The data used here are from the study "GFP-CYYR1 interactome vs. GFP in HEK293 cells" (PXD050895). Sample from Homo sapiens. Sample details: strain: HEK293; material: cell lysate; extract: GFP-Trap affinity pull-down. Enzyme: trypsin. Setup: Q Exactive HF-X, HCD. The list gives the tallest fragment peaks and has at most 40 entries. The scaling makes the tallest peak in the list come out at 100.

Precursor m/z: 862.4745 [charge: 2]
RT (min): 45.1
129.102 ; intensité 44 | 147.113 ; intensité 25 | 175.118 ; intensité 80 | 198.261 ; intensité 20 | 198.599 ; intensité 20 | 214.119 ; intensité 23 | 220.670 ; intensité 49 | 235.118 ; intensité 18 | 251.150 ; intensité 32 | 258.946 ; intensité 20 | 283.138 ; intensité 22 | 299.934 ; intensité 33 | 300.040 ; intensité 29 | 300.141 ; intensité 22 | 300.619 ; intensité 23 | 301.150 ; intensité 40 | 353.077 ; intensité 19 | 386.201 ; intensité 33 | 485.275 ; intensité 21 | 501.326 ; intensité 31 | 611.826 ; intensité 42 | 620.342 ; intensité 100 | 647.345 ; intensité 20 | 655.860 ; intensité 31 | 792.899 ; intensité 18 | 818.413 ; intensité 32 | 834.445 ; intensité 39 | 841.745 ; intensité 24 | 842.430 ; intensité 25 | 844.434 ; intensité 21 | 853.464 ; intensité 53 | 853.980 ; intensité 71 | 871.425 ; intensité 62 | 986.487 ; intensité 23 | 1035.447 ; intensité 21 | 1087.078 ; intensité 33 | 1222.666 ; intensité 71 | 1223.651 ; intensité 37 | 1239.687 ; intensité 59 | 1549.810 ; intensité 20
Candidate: VNSLAPGPISGTEGLRR
Confidence in the match: 0.90
Modifications: none
Calculated mass: 1722.9377 Da
Precursor error: -1.9 ppm
Backbone bonds with an ion: 6 of 16
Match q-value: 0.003
Source protein: Peroxisomal 2,4-dienoyl-CoA reductase [(3E)-enoyl-CoA-producing] (DECR2, Q9NUI1)
Location: 203-219
Protein's organism: Homo sapiens
Measured neutral mass: 1722.934 Da
Order not shown by the fragments: V1-N2, P6-E13, G14-R16
Identified fragments:
* 620.342 = y12^2
* 175.118 = y1
* 1222.666 = y12-NH3
* 853.980 = precursor-NH3^2
* 1239.687 = y12
* 853.464 = precursor-H2O^2
* 611.826 = y12-NH3^2
* 301.150 = b3
* 1223.651 = b13
* 386.201 = NSLA internal
* 655.860 = y13^2
* 501.326 = y4
* 214.119 = b2
* 283.138 = b3-H2O
* 485.275 = b5
* 1549.810 = b16
* 647.345 = y13-NH3^2